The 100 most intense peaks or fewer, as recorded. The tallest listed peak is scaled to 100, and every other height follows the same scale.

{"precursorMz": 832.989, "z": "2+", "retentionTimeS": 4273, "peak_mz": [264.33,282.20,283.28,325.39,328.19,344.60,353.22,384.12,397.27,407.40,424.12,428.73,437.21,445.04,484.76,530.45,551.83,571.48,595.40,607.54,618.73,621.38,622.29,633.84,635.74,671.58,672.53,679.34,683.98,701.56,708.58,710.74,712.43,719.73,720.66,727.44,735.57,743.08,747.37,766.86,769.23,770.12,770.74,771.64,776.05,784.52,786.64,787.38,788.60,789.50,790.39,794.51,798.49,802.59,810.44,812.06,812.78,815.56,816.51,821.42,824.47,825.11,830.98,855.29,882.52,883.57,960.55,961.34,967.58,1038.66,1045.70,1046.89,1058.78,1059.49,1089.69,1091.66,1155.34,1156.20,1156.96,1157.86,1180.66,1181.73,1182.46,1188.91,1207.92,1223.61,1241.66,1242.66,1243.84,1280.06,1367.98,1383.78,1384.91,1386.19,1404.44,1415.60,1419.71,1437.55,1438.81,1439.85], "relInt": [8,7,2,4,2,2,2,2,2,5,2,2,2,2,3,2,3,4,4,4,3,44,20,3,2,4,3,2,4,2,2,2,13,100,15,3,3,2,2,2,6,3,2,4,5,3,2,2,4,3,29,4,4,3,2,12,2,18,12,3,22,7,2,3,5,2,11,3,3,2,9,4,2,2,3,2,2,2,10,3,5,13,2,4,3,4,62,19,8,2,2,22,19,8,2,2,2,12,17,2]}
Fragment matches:
y2 282.20
y3 397.27
y10^2+ 621.38
y12^2+ 719.73
y7 882.52
y7 isotope 883.57
y8 1045.70
y8 isotope 1046.89
y10-H2O 1223.61
y10 1241.66
y10 isotope 1242.66
b12 1383.78
b12 isotope 1384.91
y12 1437.55
First choice: NLPVPVYLR(+6)PLDEK(+6) (confidence 0.99)
Share of listed intensity explained: 43%
Cleavages seen: 6 of 13
Protein's organism: Mus musculus
Measured neutral mass: 1663.963 Da

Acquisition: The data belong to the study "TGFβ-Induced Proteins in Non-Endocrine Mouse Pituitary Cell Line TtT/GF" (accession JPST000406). Source species: Mus musculus. Recorded for this sample: strain: TtT/GF; material: cultured cells; silac mix: vehicle (light) and TGFβ (heavy); fraction: fraction 9. enzyme=trypsin. Recorded on LTQ Orbitrap. Fragment masses are of low resolution, good to about 0.5 m/z.